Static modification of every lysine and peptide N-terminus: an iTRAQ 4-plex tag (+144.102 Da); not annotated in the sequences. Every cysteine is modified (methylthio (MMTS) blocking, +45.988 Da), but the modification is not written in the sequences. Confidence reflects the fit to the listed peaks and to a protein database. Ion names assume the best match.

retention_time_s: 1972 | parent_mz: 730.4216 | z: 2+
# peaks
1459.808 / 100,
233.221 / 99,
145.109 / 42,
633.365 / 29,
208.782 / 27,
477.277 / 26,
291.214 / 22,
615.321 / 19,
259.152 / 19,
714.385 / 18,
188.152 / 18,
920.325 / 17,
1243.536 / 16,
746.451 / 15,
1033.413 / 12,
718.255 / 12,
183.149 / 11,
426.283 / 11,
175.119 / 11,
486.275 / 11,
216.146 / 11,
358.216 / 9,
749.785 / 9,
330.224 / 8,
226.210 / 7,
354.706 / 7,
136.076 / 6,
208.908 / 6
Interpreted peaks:
* 145.109 = cleaved tag
* 259.152 = b1
* 291.214 = y1
* 330.224 = a2
* 358.216 = b2
* 477.277 = y3
* 486.275 = b3
* 615.321 = b4
* 633.365 = y5
* 714.385 = b5
* 746.451 = y6
Matches:
  NVQEVLGVGEK [firm]
Chemical formula: C58[13C]6H110N16[15N]2O20; Calculated mass: 1458.8286 Da; Intensity explained: 36%; Bonds covered: 8 of 10; Order taken from the database: G7-V8, G9-E10

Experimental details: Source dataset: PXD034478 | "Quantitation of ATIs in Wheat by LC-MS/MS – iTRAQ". The study's record names Triticum aestivum and Triticum turgidum subsp. durum. Amylase/trypsin inhibitors (ATIs) were silenced in common wheat (Bobwhite, by RNAi) and durum wheat (Svevo, by CRISPR-Cas9 editing), and controls and silenced lines were compared by several LC-MS/MS quantitation approaches. In this iTRAQ dataset each durum or common wheat repetition combined the control cultivar (two channels) and one silenced line (two channels) in a 4-plex, fractionated into 12 high-pH fractions. The sample: material: wholemeal flour (grain); extract: total extractable protein (50% 1-propanol, Tris-HCl, DTT), tryptic peptides; itraq mix: control cultivar (114, 116) and ATI-silenced line (115, 117). Cleaved with trypsin. The spectra were recorded on Q Exactive HF.